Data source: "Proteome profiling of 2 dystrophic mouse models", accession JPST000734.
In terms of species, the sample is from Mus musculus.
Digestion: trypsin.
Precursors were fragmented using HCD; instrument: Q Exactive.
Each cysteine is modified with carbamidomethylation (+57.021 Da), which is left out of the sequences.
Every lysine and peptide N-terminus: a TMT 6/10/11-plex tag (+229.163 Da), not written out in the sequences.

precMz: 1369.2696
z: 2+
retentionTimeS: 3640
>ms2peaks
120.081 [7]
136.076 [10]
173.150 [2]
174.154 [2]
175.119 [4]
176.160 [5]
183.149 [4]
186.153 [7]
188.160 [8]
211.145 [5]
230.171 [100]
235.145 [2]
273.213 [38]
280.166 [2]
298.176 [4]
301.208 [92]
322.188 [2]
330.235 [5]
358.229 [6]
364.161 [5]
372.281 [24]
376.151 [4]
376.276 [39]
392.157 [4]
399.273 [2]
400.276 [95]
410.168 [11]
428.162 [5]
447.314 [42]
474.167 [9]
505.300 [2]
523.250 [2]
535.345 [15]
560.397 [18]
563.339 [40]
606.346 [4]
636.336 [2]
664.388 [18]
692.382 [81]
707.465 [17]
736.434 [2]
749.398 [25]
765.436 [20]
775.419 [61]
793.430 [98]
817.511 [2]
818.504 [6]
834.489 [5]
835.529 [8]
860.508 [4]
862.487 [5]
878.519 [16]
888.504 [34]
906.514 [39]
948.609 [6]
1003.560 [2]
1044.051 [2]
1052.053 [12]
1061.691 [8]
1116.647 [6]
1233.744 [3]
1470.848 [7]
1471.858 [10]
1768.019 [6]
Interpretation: AVYETIPLSPGM[+15.9949]GDLLQFIAK, 0.99
Formula: C121[13C]8H207N25[15N]2O35S; Monoisotopic mass: 2736.5178 Da; Error: +2.5 ppm; Matched intensity: 87%; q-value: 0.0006; Precursor neutral mass: 2736.525 Da; Order taken from the database: S9-M12, G13-D14
Fragment matches: 120.081 imm. F | 136.076 imm. Y | 183.149 internal IP-CO | 211.145 internal IP | 230.171 cleaved tag | 273.213 a1 | 280.166 internal PLS-H2O | 298.176 internal PLS | 301.208 b1 | 372.281 a2 | 376.276 y1 | 400.276 b2 | 447.314 y2 | 474.167 internal PGM[+15.9949]GD | 535.345 a3 | 560.397 y3 | 563.339 b3 | 664.388 a4 | 692.382 b4 | 707.465 y4 | 765.436 a5 | 775.419 b5-H2O | 793.430 b5 | 818.504 y5-NH3 | 835.529 y5 | 878.519 a6 | 888.504 b6-H2O | 906.514 b6 | 948.609 y6 | 1003.560 b7 | 1061.691 y7 | 1116.647 b8 | 1233.744 y9 | 1470.848 y12-CH4SO | 1471.858 y12-CH4SO iso1 | 1768.019 y15-CH4SO